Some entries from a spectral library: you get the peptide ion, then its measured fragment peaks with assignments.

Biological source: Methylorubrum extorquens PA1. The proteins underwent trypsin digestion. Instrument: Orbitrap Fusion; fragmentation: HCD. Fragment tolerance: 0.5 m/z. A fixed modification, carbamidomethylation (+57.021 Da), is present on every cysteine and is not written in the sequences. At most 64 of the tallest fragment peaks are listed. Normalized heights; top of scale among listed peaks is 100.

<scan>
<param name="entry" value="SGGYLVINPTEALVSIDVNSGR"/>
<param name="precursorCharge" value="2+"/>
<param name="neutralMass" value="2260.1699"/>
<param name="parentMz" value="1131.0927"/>
<mz_values>136.1 171.2 185.2 200.2 211.2 319.2 331.1 337.1 347.0 348.1 365.2 391.3 397.6 405.2 420.0 428.7 433.2 450.4 460.3 461.2 464.2 466.5 478.3 479.2 490.2 514.6 532.3 549.4 550.2 559.5 560.4 574.8 577.4 578.4 579.4 591.5 626.7 647.4 655.2 662.5 672.2 673.3 674.5 690.4 691.3 699.4 738.8 760.4 788.7 847.4 848.5 865.5 921.2 928.5 946.5 947.6 1059.6 1061.5 1071.6 1213.8 1457.9 1458.9 1572.0 1573.0</mz_values>
<intensity_values>28 12 20 12 15 25 19 21 17 15 39 16 15 20 11 19 21 27 54 22 11 13 72 19 23 16 60 31 18 65 25 20 100 29 13 14 23 72 13 16 11 21 14 23 16 13 13 19 16 52 48 14 12 15 25 13 24 14 11 20 36 45 27 12</intensity_values>
<assignment>"Imm-Y" "" "" "" "" "y3" "" "a4" "" "" "b4" "" "" "" "" "" "y4" "" "b5-H2O" "b5-H2O M+1" "" "" "b5" "b5 M+1" "" "" "y5" "a6" "" "b6-H2O" "b6-H2O M+1" "" "b6" "b6 M+1" "" "" "" "y6" "" "a7" "" "" "" "b7" "" "" "" "y7" "" "y8" "" "" "" "y9-H2O" "y9" "y9 M+1" "y10" "" "" "" "y14" "" "" ""</assignment>
</scan>
Confidence: 99%

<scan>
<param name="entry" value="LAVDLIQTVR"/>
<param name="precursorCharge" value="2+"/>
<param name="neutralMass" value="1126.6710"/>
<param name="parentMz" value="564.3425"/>
<mz_values>120.1 136.2 143.1 147.2 157.2 159.3 175.2 185.1 187.1 213.2 215.2 227.2 239.3 242.8 274.3 278.2 284.6 311.6 326.2 328.1 356.2 371.3 375.1 391.3 399.2 403.1 413.3 418.2 423.9 426.1 464.2 503.3 504.3 511.4 516.4 517.3 532.0 533.8 552.3 571.4 616.4 617.4 624.5 629.7 682.4 683.5 698.2 703.7 704.4 716.3 729.6 730.5 732.7 735.3 739.4 786.6 803.5 844.5 845.6 916.6 943.6 997.7 1014.7 1015.7</mz_values>
<intensity_values>20 8 12 18 42 10 16 100 8 22 14 13 11 7 10 6 10 6 7 7 10 12 19 6 21 13 17 8 7 7 7 43 9 10 14 10 10 9 7 10 58 15 9 9 10 11 8 7 25 9 55 7 15 6 7 8 13 55 25 12 37 9 16 9</intensity_values>
<assignment>"" "" "" "" "a2 or y1-H2O" "" "y1" "b2" "" "" "" "" "" "" "y2" "" "" "" "" "" "" "a4" "y3" "" "b4" "" "" "" "" "" "" "y4" "y4 M+1" "" "" "" "" "" "" "" "y5" "y5 M+1" "" "" "" "" "" "" "" "" "y6" "y6 M+1" "" "b7-H2O" "" "" "" "y7" "y7 M+1" "" "y8" "y9-NH3" "y9" "y9 M+1"</assignment>
</scan>
Confidence: 99%

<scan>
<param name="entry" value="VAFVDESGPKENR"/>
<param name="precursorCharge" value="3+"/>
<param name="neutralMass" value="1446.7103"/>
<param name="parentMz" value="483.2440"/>
<mz_values>120.1 129.1 136.2 143.2 144.2 171.0 173.1 175.1 183.0 191.2 201.1 207.2 219.2 220.2 226.1 233.1 244.1 247.2 273.1 289.1 312.1 329.3 331.0 350.6 362.2 383.2 384.6 394.3 404.4 417.2 418.2 424.7 426.7 449.8 455.3 458.8 474.1 508.4 516.4 528.4 564.4 565.7 566.7 576.9 609.3 610.2 618.3 635.5 636.4 639.6 643.4 675.1 681.5 700.5 701.5 731.4 736.4 737.4 787.4 788.5 809.5 866.6 916.6 1031.5</mz_values>
<intensity_values>57 10 17 57 8 22 12 8 13 9 20 13 47 11 7 7 13 7 12 25 15 10 8 7 10 10 11 21 7 18 12 9 7 20 7 31 21 8 74 28 31 75 17 17 13 9 9 11 8 100 16 56 7 27 9 7 21 15 21 8 8 14 12 34</intensity_values>
<assignment>"Imm-F" "" "" "a2" "" "b2" "" "y1" "" "" "" "" "" "" "" "" "" "" "" "y2" "" "" "b6(2+)" "y6(2+)" "" "" "" "y7(2+) or b8-H2O(2+)" "" "b4" "y3" "" "y11(3+)" "" "" "y8(2+)" "" "" "y9(2+)" "" "" "y10(2+)" "" "" "" "" "" "" "" "y11(2+)" "y5" "y12(2+)" "" "y6" "y6 M+1" "" "" "" "y7" "y7 M+1" "" "" "y8" "y9"</assignment>
</scan>
Confidence: 99%

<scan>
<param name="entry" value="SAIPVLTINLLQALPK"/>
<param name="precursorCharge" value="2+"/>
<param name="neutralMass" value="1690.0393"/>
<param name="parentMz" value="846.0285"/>
<mz_values>120.2 147.1 159.1 169.1 197.1 214.2 215.2 227.1 228.2 244.2 272.1 310.2 313.2 343.3 357.2 385.2 393.3 411.2 424.2 428.2 450.2 452.2 468.1 469.3 478.2 496.7 506.4 522.6 523.5 525.2 534.3 537.5 538.7 556.3 557.3 588.5 590.3 669.5 710.9 711.9 735.5 750.7 754.5 767.7 782.5 783.5 831.6 833.6 840.9 868.8 896.6 897.7 986.7 1009.7 1010.9 1045.8 1047.6 1110.7 1111.8 1112.9 1223.8 1224.9 1420.0 1420.9</mz_values>
<intensity_values>13 17 21 74 77 11 10 14 16 85 13 37 12 13 19 15 30 20 19 14 12 11 17 18 11 10 16 12 14 16 10 10 12 20 12 11 11 36 100 29 12 10 11 11 10 13 11 11 16 12 38 35 12 10 18 15 12 32 56 18 43 47 17 18</intensity_values>
<assignment>"" "y1" "b2" "" "" "" "" "y2-NH3" "" "y2 or a3" "b3" "" "" "" "y3" "" "" "" "" "y4" "" "" "" "" "" "" "" "" "" "" "" "" "" "y5" "" "" "" "y6" "y13(2+)" "" "" "" "" "" "y7" "" "" "" "" "" "y8" "" "" "y9" "" "" "" "y10" "" "" "y11" "" "y13" "y13 M+1"</assignment>
</scan>
Confidence: 99%